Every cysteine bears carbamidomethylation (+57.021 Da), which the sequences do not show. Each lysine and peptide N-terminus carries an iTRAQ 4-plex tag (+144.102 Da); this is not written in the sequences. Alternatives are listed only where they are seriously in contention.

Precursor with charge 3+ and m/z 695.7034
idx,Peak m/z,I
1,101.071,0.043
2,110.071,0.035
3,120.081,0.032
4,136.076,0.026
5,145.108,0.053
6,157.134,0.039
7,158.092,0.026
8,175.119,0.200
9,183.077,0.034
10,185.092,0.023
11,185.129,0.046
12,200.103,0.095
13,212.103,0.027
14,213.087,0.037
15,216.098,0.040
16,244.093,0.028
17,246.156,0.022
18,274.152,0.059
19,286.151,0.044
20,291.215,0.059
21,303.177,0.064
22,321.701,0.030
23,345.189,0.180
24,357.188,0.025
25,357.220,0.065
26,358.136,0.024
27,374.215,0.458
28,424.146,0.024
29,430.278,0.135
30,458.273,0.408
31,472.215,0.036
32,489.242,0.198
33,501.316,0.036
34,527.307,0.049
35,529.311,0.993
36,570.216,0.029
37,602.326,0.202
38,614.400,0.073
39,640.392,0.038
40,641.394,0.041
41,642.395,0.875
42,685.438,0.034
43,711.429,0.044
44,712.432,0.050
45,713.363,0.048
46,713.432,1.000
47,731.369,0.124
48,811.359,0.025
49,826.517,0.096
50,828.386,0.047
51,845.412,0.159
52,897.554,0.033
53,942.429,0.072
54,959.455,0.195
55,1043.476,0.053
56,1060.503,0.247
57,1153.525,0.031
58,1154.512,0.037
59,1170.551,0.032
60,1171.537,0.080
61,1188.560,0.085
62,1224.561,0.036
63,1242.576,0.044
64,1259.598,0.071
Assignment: EAIALAIAQTNNELDAQR (99%)
Modified residues: only the fixed ones; Formula: C85[13C]3H149N26[15N]O31; Calculated monoisotopic mass: 2084.0984 Da; Explained intensity: 90%; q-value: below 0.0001; Protein: Tektin-2 (Tekt2, Q922G7); Protein's organism: Mus musculus; Residues the ladder does not order: none
Ion assignments:
y1	175.12
y2	303.18
y3	374.22
y4	489.24
y5	602.33
y6	731.37
y7	845.41
y8	959.46
y9	1060.50
y10	1188.56
y11	1259.60
b1	274.15
b2	345.19
b3	458.27
b4	529.31
b5	642.40
b6	713.43
b7	826.52
b8	897.55
y1-NH3	158.09
y2-NH3	286.15
y3-NH3	357.19
y4-NH3	472.22
y6-H2O	713.36
y7-NH3	828.39
y8-NH3	942.43
y9-NH3	1043.48
y10-H2O	1170.55
y10-NH3	1171.54
y11-NH3	1242.58
a1	246.16
a3	430.28
a4	501.32
a5	614.40
a6	685.44
int AI-CO	157.13
int AI	185.13
int AQ	200.10
int TN	216.10
int NE	244.09
int NNE	358.14
Imm-Q	101.07
intact tag	145.11

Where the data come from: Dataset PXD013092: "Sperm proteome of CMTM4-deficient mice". The sample comes from Mus musculus. Experimental condition: material: sperm; itraq mix: Cmtm4 knockout and wild type. The enzyme used for digestion was trypsin. What were the spectra measured on? Q Exactive.